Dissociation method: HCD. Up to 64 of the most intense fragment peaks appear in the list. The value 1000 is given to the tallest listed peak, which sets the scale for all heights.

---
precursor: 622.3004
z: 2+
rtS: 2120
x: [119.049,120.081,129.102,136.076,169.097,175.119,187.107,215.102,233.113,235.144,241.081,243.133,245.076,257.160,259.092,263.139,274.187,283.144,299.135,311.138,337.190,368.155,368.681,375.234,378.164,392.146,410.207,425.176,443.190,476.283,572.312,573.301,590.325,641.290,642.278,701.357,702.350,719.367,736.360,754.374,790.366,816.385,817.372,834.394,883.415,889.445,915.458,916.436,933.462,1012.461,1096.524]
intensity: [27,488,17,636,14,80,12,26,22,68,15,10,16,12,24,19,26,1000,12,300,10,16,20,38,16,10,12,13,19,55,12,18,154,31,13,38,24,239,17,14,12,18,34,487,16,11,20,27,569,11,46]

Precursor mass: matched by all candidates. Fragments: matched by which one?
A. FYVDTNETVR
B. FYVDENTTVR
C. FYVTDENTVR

Choice B, FYVDENTTVR. Match counts for b and y ions: 9 for A, 11 for B and 8 for C.

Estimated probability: 99%
Peak labels: 120.081 (F immonium), 136.076 (Y immonium), 175.119 (y1), 187.107 (int(VD-28)), 215.102 (int(VD)), 235.144 (int(YV-28)), 245.076 (int(DE)), 257.160 (y2-17), 263.139 (int(YV)), 274.187 (y2), 283.144 (a2), 311.138 (b2), 375.234 (y3), 378.164 (int(YVD)), 410.207 (b3), 476.283 (y4), 572.312 (y5-18), 573.301 (y5-17), 590.325 (y5), 701.357 (y6-18), 719.367 (y6), 816.385 (y7-18), 817.372 (y7-17), 834.394 (y7), 915.458 (y8-18), 916.436 (y8-17), 933.462 (y8), 1096.524 (y9)